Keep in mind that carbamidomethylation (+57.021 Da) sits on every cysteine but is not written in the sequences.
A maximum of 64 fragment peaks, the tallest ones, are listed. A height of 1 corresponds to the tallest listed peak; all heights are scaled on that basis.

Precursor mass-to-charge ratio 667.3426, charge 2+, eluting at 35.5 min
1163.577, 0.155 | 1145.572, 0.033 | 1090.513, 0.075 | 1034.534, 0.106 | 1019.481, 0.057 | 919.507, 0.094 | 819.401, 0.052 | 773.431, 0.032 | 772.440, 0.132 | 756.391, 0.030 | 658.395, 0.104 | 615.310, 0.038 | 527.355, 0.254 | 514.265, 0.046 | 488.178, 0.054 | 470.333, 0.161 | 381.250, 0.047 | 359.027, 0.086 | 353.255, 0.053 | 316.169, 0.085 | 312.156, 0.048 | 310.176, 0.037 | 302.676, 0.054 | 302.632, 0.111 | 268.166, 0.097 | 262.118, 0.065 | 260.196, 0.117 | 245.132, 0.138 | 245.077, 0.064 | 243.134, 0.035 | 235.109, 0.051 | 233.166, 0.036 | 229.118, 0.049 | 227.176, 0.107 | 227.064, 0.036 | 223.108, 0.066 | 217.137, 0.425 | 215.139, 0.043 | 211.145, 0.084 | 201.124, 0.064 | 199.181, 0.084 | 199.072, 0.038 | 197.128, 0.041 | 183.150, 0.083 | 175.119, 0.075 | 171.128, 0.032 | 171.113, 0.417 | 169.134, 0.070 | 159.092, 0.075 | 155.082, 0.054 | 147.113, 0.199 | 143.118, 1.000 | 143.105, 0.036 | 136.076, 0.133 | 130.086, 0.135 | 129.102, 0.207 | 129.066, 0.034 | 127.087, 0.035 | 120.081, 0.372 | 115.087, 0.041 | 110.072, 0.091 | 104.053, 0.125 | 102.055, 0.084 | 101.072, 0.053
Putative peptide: AVEDFNMGPLIK - near certain, 99%
Chemical formula: C60H96N14O18S; Monoisotopic mass: 1332.6748 Da; Mass error: -3.1 ppm; Backbone bonds with an ion: 9 of 11; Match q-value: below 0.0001; Protein match: NADH-ubiquinone oxidoreductase 75 kDa subunit, mitochondrial (EmuJ_001075900, A0A068YLU2); Protein's organism: Echinococcus multilocularis; Neutral mass: 1332.671 Da; Residues whose order the peaks leave open: A1-V2, P9-L10
Ions assigned:
m/z 102.055: immonium E
m/z 104.053: immonium M
m/z 120.081: immonium F
m/z 127.087: internal-GP-CO
m/z 129.102: y1-H2O
m/z 130.086: y1-NH3
m/z 143.118: a2
m/z 147.113: y1
m/z 155.082: internal-GP
m/z 171.113: b2
m/z 183.150: internal-PL-CO
m/z 199.181: internal-LI-CO
m/z 201.124: internal-VE-CO
m/z 211.145: internal-PL
m/z 227.064: internal-ED-H2O
m/z 227.176: internal-LI
m/z 229.118: internal-VE
m/z 245.077: internal-ED
m/z 260.196: y2
m/z 262.118: internal-FN
m/z 268.166: internal-GPL
m/z 381.250: internal-GPLI
m/z 470.333: y4
m/z 527.355: y5
m/z 658.395: y6
m/z 772.440: y7
m/z 919.507: y8
m/z 1034.534: y9
m/z 1145.572: y10-H2O
m/z 1163.577: y10

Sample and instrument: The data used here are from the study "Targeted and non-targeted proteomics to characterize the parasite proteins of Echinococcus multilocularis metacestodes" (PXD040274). Species sampled: Echinococcus multilocularis. Vesicle tissue lysed in 8 M urea, reduced, alkylated, short SDS-PAGE, lane cut into five slices, in-gel trypsin digestion; nanoLC C18 40-min gradient on Q Exactive, data-dependent top-10 label-free acquisition. Sample conditions: material: metacestode vesicle tissue; method: nanoLC C18, Q Exactive, data-dependent label-free. For digestion, trypsin was used. Note that fragmentation was by HCD.